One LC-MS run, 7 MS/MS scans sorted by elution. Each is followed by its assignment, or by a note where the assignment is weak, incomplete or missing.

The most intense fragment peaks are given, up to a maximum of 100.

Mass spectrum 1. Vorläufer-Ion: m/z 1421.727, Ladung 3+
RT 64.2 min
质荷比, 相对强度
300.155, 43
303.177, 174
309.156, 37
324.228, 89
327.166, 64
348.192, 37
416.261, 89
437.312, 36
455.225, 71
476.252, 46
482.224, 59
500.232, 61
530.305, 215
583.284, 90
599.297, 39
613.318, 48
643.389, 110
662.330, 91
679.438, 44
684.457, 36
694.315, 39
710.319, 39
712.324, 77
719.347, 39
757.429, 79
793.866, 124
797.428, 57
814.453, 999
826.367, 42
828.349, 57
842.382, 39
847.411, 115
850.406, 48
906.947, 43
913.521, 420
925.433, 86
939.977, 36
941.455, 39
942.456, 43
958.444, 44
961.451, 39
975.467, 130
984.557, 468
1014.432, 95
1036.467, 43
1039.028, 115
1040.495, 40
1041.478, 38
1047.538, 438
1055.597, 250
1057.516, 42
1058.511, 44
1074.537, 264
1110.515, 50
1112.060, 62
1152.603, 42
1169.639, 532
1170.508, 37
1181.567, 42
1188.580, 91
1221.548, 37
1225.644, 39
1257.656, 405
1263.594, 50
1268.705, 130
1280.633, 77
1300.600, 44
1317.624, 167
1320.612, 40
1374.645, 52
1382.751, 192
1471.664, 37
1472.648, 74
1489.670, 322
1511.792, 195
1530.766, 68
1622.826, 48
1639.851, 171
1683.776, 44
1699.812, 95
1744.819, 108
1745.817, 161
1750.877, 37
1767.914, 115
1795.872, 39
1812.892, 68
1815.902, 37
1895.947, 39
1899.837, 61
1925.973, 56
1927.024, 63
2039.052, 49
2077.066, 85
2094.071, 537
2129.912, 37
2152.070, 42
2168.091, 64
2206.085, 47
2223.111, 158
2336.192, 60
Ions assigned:
ion	m/z
y2	303.18
int(PTQ-H2O)	309.16
int(PIL)	324.23
int(PTQ)	327.17
b3	348.19
y3	416.26
int(PILL)	437.31
int(PTQQ)	455.23
b4	476.25
y4	530.31
int(PTQQQ)	583.28
y5	643.39
b5	662.33
int(PILLLE)	679.44
int(PTQQQE)	712.32
b6	719.35
y6	757.43
y7-NH3	797.43
y7	814.45
b7	847.41
y8	913.52
y17-NH3^2	939.98
b8-NH3	958.44
b8	975.47
y9	984.56
y19-NH3^2	1039.03
y19^2	1047.54
y10	1055.60
b9-NH3	1057.52
b9-NH3 isotope	1058.51
b9	1074.54
y20^2	1112.06
y11-NH3	1152.60
y11	1169.64
b10	1188.58
y12	1268.71
b11-NH3	1300.60
b11	1317.62
b12	1374.65
y13	1382.75
b13-H2O	1471.66
b13-NH3	1472.65
b13	1489.67
y14	1511.79
y15-NH3	1622.83
y15	1639.85
b15	1699.81
y16-NH3	1750.88
y16	1767.91
b16-NH3	1795.87
b16	1812.89
b17	1925.97
b18	2039.05
y19	2094.07
b19	2168.09
y20-NH3	2206.09
y20	2223.11
y21	2336.19
Rank 1: IYAQWGQQVNEGDPILLLEPTQQQENVNAAVGNLNIQR at M+2
P(correct): 99%

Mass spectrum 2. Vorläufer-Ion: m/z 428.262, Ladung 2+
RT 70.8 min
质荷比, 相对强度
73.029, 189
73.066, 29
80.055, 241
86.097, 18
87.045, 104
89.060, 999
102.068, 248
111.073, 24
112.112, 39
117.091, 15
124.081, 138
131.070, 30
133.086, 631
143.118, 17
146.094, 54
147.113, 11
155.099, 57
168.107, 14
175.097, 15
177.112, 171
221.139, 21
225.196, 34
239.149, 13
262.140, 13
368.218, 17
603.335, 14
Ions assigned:
ion	m/z
immonium L/I	86.10
a1	112.11
y1	147.11
a2	225.20
y2	262.14
b3	368.22
y5	603.34
Rank 1: [Delta:H(2)C(2)]-ILDLLDK
P(correct): 20%
Other possibilities: [Delta:H(2)C(2)]-IIDILDK - 20%; another sequence or form - 60%

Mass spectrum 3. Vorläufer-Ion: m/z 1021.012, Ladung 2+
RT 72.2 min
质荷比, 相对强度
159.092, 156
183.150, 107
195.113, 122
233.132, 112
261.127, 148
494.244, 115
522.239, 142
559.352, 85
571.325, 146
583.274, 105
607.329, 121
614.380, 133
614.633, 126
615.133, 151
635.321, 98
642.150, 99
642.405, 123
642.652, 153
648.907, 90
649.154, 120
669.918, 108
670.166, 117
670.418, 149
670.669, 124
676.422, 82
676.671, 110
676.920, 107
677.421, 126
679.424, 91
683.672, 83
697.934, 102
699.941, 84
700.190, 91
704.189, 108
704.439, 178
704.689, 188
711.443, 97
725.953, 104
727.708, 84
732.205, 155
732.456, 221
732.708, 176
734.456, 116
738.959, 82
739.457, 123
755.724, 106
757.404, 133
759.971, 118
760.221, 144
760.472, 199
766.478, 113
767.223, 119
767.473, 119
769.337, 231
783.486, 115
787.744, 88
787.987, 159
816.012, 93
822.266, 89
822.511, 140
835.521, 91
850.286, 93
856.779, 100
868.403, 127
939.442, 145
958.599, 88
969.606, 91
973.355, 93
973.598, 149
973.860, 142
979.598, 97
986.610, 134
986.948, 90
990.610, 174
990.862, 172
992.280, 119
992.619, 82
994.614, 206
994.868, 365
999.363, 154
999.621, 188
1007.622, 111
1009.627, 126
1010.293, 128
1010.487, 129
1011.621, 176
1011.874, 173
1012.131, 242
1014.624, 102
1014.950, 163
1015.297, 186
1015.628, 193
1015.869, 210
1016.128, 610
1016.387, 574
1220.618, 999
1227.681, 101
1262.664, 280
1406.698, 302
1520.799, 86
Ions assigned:
ion	m/z
immonium W	159.09
a2	233.13
b2	261.13
a5	494.24
b5	522.24
b6-CH4SO	571.33
y5	583.27
a6	607.33
b6	635.32
b7-CH4SO	757.40
y7	769.34
y8	868.40
y9	939.44
y10	1010.49
y12	1220.62
y13	1406.70
Rank 1: M[Oxidation]LGGFLWPLAAVGEYTS[Formyl]GK
P(correct): 50%
Other possibilities: M[Oxidation]LGGFLWPLAAVGEYT[Formyl]SGK - 35%

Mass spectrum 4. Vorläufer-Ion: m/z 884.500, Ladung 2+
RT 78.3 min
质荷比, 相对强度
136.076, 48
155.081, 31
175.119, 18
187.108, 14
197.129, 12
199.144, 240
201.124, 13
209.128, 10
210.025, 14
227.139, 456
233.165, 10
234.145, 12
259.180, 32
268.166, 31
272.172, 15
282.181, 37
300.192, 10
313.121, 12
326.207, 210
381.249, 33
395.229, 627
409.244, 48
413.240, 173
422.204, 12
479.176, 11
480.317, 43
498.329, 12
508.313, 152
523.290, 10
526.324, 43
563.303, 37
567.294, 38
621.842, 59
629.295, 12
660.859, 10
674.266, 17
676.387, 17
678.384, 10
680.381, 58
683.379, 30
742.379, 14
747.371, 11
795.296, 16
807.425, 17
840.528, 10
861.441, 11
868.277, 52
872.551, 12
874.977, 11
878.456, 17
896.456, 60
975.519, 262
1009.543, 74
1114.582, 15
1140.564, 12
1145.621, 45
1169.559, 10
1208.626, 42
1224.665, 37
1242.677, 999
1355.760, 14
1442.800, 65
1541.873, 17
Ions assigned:
ion	m/z
int(PG)	155.08
int(VS)	187.11
a2	199.14
int(SL)	201.12
b2-H2O	209.13
b2	227.14
y2	234.15
int(LPG)	268.17
int(LPA)	282.18
int(LVS)	300.19
b3	326.21
int(LPGL)	381.25
b4-H2O	395.23
b4	413.24
a5	498.33
b5-H2O	508.31
b5	526.32
y5	563.30
int(PGLPAM)	567.29
y12^2	621.84
int(PAMISE)	629.30
y6	676.39
y13^2	678.38
y7	807.43
y8-NH3	861.44
y9	975.52
y11	1145.62
y12-H2O	1224.67
y12	1242.68
y13	1355.76
y14	1442.80
y15	1541.87
Rank 1: [Delta:H(2)C(2)]-SLVSLPGLPAMISEISK
P(correct): 90%

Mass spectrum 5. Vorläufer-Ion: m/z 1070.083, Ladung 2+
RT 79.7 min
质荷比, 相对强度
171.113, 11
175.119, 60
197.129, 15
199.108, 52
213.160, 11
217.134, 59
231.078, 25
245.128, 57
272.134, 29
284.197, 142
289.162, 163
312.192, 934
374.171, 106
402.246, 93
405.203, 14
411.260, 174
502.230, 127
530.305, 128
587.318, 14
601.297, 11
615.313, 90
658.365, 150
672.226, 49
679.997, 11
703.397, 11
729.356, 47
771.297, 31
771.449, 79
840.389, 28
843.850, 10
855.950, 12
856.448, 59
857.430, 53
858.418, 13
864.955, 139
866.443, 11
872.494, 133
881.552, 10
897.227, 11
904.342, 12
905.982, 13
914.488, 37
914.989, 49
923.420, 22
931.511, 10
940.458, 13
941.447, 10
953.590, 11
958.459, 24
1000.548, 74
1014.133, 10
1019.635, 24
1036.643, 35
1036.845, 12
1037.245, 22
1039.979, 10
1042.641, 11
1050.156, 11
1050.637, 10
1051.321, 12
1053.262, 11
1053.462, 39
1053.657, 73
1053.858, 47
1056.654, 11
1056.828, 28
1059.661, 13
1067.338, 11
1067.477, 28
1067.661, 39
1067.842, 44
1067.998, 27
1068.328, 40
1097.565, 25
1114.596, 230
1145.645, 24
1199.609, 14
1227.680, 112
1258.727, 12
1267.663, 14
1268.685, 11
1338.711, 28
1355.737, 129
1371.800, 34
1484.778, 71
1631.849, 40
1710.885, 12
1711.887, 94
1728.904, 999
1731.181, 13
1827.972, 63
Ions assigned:
ion	m/z
a2	171.11
y1	175.12
int(VP)	197.13
b2	199.11
int(VI)	213.16
int(PF-CO)	217.13
int(PF)	245.13
y2-NH3	272.13
a3	284.20
y2	289.16
b3	312.19
int(PFE)	374.17
y3	402.25
b4	411.26
int(PFEQ)	502.23
y4	530.31
int(PFEQL)	615.31
y5	658.37
int(PFEQLN)	729.36
y6	771.45
y14-H2O^2	855.95
y14-NH3^2	856.45
y14^2	864.96
y7	872.49
y15-NH3^2	905.98
y15^2	914.49
y15^2 isotope	914.99
y8	1000.55
y9-NH3	1097.57
y9	1114.60
y10	1227.68
b11	1267.66
y11-NH3	1338.71
y11	1355.74
y12	1484.78
y13	1631.85
y14-H2O	1710.89
y14-NH3	1711.89
y14	1728.90
y15	1827.97
Rank 1: [Formyl]-AVIVPFEQLNQTLQQINR
P(correct): 85%
Other possibilities: another sequence or form - 15%

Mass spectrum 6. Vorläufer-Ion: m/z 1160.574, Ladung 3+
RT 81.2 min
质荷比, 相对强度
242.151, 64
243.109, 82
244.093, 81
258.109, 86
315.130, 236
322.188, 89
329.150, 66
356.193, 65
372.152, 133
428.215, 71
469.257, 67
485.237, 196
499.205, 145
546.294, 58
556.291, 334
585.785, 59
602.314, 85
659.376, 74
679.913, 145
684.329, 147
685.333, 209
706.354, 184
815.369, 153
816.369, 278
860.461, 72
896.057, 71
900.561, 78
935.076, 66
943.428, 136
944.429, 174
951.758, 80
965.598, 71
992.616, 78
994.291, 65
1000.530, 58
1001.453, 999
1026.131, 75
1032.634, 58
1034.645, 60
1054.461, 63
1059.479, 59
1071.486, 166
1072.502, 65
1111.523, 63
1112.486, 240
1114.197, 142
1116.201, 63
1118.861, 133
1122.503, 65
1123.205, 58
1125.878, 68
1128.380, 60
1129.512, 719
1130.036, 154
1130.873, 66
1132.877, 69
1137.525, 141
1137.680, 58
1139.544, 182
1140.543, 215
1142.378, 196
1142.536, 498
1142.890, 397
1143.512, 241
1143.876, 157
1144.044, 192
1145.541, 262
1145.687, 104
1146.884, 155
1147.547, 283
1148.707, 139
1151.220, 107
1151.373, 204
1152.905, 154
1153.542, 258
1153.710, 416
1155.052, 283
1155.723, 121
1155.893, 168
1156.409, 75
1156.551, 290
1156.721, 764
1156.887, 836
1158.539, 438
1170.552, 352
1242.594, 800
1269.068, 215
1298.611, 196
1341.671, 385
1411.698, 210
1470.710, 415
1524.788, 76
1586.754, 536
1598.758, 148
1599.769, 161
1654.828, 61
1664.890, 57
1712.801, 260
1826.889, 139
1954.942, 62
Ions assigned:
ion	m/z
b2	244.09
b3	315.13
y2	322.19
int(QQV)	356.19
int(NQE)	372.15
b4	428.22
y3	469.26
int(ELNQ)	485.24
y4	556.29
b6	684.33
y5	685.33
b7	815.37
y6	816.37
b8	943.43
y7	944.43
y8	1001.45
b9-NH3	1054.46
b9	1071.49
y9-NH3	1112.49
y9	1129.51
b10-NH3	1153.54
b10	1170.55
y10	1242.59
b11	1298.61
y11	1341.67
b12	1411.70
y12	1470.71
b13	1524.79
y13	1598.76
y13 isotope	1599.77
y14	1712.80
y16	1954.94
Rank 1: N[Deamidated]QALQQMQQVQLLELNQEVIQGQMESFFR at M+1
P(correct): 90%

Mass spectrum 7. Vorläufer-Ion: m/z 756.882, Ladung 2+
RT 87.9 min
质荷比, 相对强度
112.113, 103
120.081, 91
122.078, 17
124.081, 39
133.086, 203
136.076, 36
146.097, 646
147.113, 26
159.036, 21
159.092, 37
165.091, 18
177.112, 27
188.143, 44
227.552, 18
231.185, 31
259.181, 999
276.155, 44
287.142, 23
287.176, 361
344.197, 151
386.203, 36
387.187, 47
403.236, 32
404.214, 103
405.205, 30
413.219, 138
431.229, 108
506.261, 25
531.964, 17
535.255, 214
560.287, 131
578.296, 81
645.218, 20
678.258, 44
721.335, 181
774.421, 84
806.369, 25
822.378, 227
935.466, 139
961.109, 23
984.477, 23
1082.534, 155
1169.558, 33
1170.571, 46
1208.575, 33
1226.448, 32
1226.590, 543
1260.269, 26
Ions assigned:
ion	m/z
a1	112.11
immonium F	120.08
y1	147.11
immonium W	159.09
a2	259.18
y2	276.16
b2	287.18
b3	344.20
y3-H2O	386.20
y3-NH3	387.19
a4	403.24
y3	404.21
b4-H2O	413.22
b4	431.23
y4	535.26
b5-H2O	560.29
b5	578.30
y5	721.34
b7-H2O	774.42
y6	822.38
y7	935.47
y8	1082.53
y9	1169.56
y9 isotope	1170.57
y10-H2O	1208.58
y10	1226.59
Rank 1: [Delta:H(2)C(2)]-IFGSFLTWMQEK
P(correct): 80%
Other possibilities: another sequence or form - 20%

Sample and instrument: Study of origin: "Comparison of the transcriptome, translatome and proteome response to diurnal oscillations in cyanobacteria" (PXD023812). Taxonomy: Synechocystis sp. PCC 6803 substr. GT-I. Cleavage enzyme: trypsin. Data were collected with HCD fragmentation on Q Exactive HF.